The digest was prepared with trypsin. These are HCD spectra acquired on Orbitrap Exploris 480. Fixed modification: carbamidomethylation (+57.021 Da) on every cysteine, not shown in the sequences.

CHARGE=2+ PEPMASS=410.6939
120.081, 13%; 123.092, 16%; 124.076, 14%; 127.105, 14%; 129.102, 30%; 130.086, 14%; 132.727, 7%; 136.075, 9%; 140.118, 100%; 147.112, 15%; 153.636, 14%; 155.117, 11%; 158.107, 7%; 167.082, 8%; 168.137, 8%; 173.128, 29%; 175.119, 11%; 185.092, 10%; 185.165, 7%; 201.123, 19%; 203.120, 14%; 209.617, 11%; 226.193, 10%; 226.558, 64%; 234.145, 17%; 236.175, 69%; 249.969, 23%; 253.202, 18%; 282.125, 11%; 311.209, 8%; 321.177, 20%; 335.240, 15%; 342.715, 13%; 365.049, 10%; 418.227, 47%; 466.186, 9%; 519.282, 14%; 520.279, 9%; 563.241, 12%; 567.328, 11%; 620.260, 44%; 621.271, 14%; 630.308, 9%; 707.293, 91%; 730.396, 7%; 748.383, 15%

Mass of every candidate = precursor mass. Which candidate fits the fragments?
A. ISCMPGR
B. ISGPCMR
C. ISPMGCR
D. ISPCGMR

B fits best.

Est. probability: 99%
Peak annotations:
173.13,a2
175.12,y1
201.12,b2
282.13,y4^2
466.19,y3
563.24,y4
620.26,y5
707.29,y6